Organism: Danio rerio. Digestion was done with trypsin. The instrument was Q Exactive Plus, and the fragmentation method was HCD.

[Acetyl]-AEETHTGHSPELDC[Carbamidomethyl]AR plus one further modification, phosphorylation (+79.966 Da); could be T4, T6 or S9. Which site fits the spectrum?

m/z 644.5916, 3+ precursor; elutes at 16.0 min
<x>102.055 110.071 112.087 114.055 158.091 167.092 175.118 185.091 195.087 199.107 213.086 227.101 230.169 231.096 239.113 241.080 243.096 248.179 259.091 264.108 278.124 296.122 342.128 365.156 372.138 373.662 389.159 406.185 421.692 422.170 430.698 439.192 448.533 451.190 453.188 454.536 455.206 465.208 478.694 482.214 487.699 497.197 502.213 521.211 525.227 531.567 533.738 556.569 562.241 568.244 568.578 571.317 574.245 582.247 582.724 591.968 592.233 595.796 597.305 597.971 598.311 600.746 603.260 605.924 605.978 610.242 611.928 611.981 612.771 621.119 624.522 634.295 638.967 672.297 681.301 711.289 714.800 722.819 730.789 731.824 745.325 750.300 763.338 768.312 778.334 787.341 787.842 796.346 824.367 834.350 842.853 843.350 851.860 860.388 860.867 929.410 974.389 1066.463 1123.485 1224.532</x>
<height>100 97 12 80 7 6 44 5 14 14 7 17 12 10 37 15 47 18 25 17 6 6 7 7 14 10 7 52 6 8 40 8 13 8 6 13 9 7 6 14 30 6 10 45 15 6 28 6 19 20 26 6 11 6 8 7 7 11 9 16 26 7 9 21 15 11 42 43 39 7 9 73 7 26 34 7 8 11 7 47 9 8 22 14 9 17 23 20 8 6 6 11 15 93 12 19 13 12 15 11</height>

It is S9, and not T6, that fits y9 2+ at 582.724, b6 at 711.289 and b7 at 768.312. Ion(s) y9 2+ at 582.724, b5 at 610.242 and b7 at 768.312: match for S9, no match for T4. Site = S9; peptide = [Acetyl]-AEETHTGHS[Phospho]PELDC[Carbamidomethyl]AR.

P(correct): 0.99
Peak assignments: 102.055 imm E, 110.071 imm H, 112.087 imm R-NH3, 114.055 b1, 158.091 y1-NH3, 167.092 internal GH-CO, 175.118 y1, 195.087 internal GH, 199.107 internal PE-CO, 213.086 internal ET-H2O, 227.101 internal PE, 231.096 internal ET, 239.113 internal TH, 241.080 internal EE-H2O, 243.096 b2, 259.091 internal EE, 372.138 b3, 373.662 y6-NH3 2+, 389.159 y3-NH3, 406.185 y3, 421.692 y7-H2O 2+, 430.698 y7 2+, 453.188 b8 2+, 465.208 y8-H3PO4 2+, 487.699 b9-H3PO4 2+, 497.197 internal EETH, 521.211 y4, 533.738 y9-H3PO4 2+, 582.247 a5, 582.724 y9 2+, 592.233 b5-H2O, 600.746 b11-H3PO4 2+, 610.242 b5, 611.928 precursor-H3PO4 3+, 612.771 y11-H3PO4 2+, 634.295 y5, 681.301 y12-H3PO4 2+, 711.289 b6, 714.800 b13-H3PO4 2+, 731.824 y13-H3PO4 2+, 745.325 y6-H2O, 750.300 b7-H2O, 763.338 y6, 768.312 b7, 796.346 y14-H3PO4 2+, 860.388 y7, 860.867 y15-H3PO4 2+, 929.410 y8-H3PO4, 974.389 b9-H3PO4, 1066.463 y9-H3PO4, 1123.485 y10-H3PO4, 1224.532 y11-H3PO4